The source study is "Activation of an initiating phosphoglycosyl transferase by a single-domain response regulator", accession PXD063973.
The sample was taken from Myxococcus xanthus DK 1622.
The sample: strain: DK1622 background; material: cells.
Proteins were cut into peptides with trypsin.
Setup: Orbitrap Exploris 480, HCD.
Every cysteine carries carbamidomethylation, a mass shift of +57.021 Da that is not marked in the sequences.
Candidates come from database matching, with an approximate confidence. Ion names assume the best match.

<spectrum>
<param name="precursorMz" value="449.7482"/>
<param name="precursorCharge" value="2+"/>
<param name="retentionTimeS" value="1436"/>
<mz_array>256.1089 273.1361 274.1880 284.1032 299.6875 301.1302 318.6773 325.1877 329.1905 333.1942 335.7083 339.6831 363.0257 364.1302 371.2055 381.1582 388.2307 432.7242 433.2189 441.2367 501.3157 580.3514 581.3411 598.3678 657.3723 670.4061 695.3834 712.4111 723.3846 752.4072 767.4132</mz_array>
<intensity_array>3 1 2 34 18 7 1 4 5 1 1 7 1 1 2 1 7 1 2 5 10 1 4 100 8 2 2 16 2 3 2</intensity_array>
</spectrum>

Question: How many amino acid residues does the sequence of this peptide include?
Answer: The peptide is 7 residues long.

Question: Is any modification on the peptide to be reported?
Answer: The answer is no.

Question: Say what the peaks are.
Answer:
* 273.1361 = a2
* 274.1880 = y2
* 284.1032 = b2-NH3
* 299.6875 = y5²⁺
* 301.1302 = b2
* 325.1877 = internal NPL
* 371.2055 = y3-NH3
* 381.1582 = b3-NH3
* 388.2307 = y3
* 441.2367 = prec-NH3²⁺
* 501.3157 = y4
* 581.3411 = y5-NH3
* 598.3678 = y5
* 695.3834 = y6-NH3
* 712.4111 = y6

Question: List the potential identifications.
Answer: WNPLNVR
Est. probability: 0.99